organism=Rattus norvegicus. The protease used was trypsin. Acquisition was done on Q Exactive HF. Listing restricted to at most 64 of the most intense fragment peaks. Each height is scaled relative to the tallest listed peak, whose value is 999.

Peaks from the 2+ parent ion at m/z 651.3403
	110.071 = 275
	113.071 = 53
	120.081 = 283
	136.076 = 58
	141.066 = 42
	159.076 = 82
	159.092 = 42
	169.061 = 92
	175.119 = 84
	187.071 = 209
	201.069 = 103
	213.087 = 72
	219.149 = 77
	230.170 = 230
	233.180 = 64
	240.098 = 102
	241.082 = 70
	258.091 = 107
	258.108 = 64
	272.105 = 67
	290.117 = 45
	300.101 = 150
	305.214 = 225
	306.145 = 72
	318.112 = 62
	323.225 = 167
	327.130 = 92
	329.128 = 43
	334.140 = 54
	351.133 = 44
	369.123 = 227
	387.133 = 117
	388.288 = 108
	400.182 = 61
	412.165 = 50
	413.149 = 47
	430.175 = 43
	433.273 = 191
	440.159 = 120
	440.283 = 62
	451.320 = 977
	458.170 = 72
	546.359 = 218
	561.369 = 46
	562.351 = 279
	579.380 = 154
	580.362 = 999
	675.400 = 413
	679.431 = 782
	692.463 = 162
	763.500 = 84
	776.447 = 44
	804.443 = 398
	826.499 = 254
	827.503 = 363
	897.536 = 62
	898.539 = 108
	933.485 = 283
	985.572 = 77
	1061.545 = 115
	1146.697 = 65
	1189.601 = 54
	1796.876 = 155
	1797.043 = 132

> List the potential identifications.
1. EGMSAFVEK[TMTpro] (0.99)

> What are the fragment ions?
y1 = 451.32, y2 = 580.36, y3 = 679.43, y4 = 826.50, y5 = 897.54, b2 = 187.07, b3 = 318.11, y2-H2O = 562.35, b2-H2O = 169.06, b3-H2O = 300.10, b4-H2O = 387.13, b5-H2O = 458.17, a2 = 159.08, a3 = 290.12, internal SAF = 306.15, Imm-F = 120.08, intact tag = 305.21